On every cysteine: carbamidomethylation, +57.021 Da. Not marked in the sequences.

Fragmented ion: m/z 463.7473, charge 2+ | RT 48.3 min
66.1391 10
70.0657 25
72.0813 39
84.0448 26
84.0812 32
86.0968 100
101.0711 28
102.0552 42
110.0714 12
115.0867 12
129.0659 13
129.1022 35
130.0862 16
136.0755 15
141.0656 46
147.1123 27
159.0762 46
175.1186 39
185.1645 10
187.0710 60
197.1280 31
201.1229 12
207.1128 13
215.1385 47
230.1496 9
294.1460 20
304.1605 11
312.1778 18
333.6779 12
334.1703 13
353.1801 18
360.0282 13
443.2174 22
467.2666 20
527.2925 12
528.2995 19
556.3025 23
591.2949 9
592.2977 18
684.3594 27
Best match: EIQLMHR
Match probability: 99%
Mods: none
Formula: C39H67N13O11S
Calculated mass: 925.4804 Da
Error: -0.3 ppm
Matched intensity: 41%
Bond coverage: 5 of 6
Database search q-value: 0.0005
Protein: LLGL scribble cell polarity complex component 2 (Llgl2, Q3TJ91)
Order taken from the database: E1-I2
Ion assignments: 84.0448 is imm E-18, 86.0968 is imm L/I, 101.0711 is imm Q, 102.0552 is a1, 110.0714 is imm H, 175.1186 is y1, 215.1385 is a2, 312.1778 is y2, 334.1703 is y5-17^2+, 353.1801 is b3-18, 443.2174 is y3, 556.3025 is y4, 684.3594 is y5

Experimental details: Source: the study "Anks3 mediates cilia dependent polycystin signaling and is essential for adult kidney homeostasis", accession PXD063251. Source species: Mus musculus. Sample conditions: strain: Pkd1 flox/flox; Pax8rtTA; TetOCre; material: primary kidney cell culture; extract: anti-Anks3 immunoprecipitate, 75 kDa gel band. Digestion was done with trypsin. The data come from Q Exactive Plus.